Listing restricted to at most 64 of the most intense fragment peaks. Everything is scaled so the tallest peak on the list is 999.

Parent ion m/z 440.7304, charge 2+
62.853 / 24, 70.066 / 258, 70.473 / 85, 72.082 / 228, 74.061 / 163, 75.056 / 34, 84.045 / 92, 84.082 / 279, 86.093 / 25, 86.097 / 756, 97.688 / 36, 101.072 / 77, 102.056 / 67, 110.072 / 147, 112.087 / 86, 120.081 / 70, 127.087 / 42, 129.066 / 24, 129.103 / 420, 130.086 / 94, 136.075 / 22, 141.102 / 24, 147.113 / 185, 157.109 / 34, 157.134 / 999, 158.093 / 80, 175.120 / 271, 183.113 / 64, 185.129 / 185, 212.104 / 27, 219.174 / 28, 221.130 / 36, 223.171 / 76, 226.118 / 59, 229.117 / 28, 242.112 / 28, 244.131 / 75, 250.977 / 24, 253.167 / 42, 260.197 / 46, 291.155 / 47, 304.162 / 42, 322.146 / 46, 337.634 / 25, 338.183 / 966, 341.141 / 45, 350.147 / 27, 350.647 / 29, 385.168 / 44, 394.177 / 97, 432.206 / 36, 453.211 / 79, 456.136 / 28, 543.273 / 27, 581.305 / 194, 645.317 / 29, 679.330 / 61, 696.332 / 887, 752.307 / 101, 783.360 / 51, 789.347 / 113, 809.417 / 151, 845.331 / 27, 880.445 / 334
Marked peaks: 84.082 -> imm(K-NH3), 86.097 -> imm(L/I), 112.087 -> imm(R-NH3), 136.075 -> imm(Y), 157.109 -> y1-H2O, 157.134 -> a2, 158.093 -> y1-NH3, 175.120 -> y1, 185.129 -> b2, 229.117 -> internal ID, 244.131 -> internal DK, 291.155 -> y4^2, 338.183 -> y2, 453.211 -> y3, 543.273 -> b5, 581.305 -> y4, 696.332 -> y5, 809.417 -> y6
Assignment: AIDKDYR
How sure: 99%
Also possible: n/a
Calculated monoisotopic mass: 879.4450 Da | Explained intensity: 59% | Bonds covered: 6 of 6 | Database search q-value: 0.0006

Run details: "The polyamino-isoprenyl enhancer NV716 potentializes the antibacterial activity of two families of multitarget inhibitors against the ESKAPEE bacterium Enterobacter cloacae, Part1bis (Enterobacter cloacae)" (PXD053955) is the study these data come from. The sample originates from Enterobacter cloacae. The sample: strain: ATCC 23355; material: cell lysate; extract: streptavidin enrichment of click-labelled proteins. The peptides result from digestion with trypsin. What were the spectra measured on? Q Exactive Plus. The peak lists were processed by MaxQuant, which moves fragments of known charge to their 1+ m/z.